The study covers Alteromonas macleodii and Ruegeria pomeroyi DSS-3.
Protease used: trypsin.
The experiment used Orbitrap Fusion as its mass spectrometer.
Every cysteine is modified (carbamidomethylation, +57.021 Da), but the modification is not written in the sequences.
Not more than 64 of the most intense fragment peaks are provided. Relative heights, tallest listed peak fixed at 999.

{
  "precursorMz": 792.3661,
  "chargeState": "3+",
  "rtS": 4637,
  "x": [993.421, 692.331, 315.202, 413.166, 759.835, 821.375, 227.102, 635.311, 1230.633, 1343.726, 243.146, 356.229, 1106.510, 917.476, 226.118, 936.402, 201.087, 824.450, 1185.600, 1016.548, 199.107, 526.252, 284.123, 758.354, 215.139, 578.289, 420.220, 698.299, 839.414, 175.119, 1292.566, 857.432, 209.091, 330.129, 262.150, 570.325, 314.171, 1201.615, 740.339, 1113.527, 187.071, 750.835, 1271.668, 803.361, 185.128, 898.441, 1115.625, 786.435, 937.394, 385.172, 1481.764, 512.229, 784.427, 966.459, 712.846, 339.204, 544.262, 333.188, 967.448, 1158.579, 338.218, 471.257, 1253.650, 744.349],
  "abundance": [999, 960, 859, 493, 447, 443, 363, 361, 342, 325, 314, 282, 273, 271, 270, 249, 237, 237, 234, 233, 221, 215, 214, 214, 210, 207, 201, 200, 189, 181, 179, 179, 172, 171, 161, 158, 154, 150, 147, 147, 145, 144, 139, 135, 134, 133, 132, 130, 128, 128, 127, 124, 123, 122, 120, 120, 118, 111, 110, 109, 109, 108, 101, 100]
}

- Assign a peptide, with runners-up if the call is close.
  IAEETVDVPEGELGDEGGGTSASR
Chance of being right: 99%

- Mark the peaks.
  175.119 y1+, 262.150 y2+, 333.188 y3+, 420.220 y4+, 578.289 y6+, 635.311 y7+, 692.331 y8+, 821.375 y9+, 936.402 y10+, 993.421 y11+, 1106.510 y12+, 1292.566 y14+, 759.835 y16++, 185.128 b2+, 314.171 b3+, 544.262 b5+, 758.354 b7+, 857.432 b8+, 803.361 y9-H2O+, 750.835 y16-H2O++, 526.252 b5-H2O+, 740.339 b7-H2O+, 839.414 b8-H2O+, 187.071 internal EG, 199.107 internal PE-CO, 201.087 internal AE, 209.091 internal PE-H2O, 227.102 internal PE, 284.123 internal PEG, 330.129 internal AEE, 413.166 internal PEGE

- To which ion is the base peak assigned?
  The signal at m/z 993.421 corresponds to y11+, namely the last 11 residues (GDEGGGTSASR), charge 1+.

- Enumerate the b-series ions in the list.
  b2, b3, b5, b7 and b8.

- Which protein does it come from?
  Mechanosensitive ion channel family protein (SPO0557, Q5LVY7, Ruegeria pomeroyi), residues 535 to 558.

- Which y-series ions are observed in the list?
  y1, y2, y3, y4, y6, y7, y8, y9, y10, y11, y12, y14 and y16.